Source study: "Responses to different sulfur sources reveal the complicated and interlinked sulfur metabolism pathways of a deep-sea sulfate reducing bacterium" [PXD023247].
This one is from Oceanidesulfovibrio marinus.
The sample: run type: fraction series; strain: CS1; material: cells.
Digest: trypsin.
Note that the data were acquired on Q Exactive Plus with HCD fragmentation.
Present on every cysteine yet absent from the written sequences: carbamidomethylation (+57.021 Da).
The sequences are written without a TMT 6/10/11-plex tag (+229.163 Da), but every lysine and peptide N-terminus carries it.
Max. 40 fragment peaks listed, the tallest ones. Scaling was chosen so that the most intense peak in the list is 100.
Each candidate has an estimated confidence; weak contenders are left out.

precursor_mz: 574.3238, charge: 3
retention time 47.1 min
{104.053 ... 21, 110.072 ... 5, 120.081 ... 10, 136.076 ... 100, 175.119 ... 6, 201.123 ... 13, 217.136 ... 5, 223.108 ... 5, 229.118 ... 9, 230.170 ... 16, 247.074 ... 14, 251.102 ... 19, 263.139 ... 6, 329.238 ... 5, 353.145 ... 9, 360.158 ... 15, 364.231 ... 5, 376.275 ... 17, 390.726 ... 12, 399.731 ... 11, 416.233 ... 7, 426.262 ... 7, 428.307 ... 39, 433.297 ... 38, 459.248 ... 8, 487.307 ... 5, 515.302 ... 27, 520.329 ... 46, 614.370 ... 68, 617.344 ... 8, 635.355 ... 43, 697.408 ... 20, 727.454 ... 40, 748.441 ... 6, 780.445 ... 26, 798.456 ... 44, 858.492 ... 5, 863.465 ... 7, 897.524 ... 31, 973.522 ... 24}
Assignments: 104.053 = imm(M); 201.123 = internal DL-CO; 229.118 = internal DL; 230.170 = cleaved tag; 247.074 = internal MD; 360.158 = internal LMD; 376.275 = y1; 416.233 = b2; 433.297 = y2; 487.307 = a3; 515.302 = b3; 520.329 = y3; 614.370 = b4; 617.344 = y4-H2O; 635.355 = y4; 727.454 = b5; 748.441 = y5; 858.492 = b6; 863.465 = y6; 973.522 = b7
Likeliest peptide: DAVVLMDLDSGK (firm)
Mods: only the fixed ones; Chemical formula: C69[13C]8H131N15[15N]2O24S; Precursor mass error: +0.8 ppm; Bond coverage: 10 of 11; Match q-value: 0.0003; Observed mass: 1719.950 Da; Stretches of unproven order: D1-A2